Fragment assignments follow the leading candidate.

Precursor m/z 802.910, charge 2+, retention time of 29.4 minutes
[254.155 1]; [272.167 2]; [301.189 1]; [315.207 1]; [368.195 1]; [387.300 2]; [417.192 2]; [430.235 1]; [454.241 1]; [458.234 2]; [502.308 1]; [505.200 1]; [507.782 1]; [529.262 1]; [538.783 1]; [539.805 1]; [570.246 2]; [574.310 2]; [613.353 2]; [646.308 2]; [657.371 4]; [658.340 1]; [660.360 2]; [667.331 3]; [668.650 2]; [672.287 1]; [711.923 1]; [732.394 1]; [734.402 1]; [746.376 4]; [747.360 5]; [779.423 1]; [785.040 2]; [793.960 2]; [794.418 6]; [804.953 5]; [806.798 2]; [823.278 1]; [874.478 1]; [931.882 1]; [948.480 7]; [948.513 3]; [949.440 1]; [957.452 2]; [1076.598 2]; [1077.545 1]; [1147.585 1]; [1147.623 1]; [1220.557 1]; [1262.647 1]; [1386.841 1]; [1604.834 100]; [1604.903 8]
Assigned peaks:
y4	502.31
y6	732.39
y8	948.48
y9++	538.78
y10	1147.59
y10++	574.31
y11	1262.65
y12++	667.33
y14++	746.38
b3	272.17
b5	458.23
b6	529.26
b7	657.37
y12-H2O++	658.34
b3-H2O	254.16
b10-NH3	957.45
a5	430.24
prec-NH3++	794.42
prec	1604.83
Peptide matches:
1) ISAADAKSETEDIVR (strong)
Molecular formula: C66H113N19O27
Calculated mass: 1603.8053 Da
Explained intensity: 69%
Bond coverage: 8 of 14
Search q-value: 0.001
Residues whose order the peaks leave open: S2-A3, S8-E9, T10-E11, D12-R15

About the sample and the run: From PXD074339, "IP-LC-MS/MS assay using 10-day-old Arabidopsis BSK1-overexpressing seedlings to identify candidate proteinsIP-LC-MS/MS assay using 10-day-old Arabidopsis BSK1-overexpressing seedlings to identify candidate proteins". Sample source (organism): Arabidopsis thaliana. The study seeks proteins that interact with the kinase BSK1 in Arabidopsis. The sample: material: seedlings; time: 10 days; extract: anti-GFP immunoprecipitation. The proteins underwent trypsin digestion. Acquisition: CID on timsTOF Pro.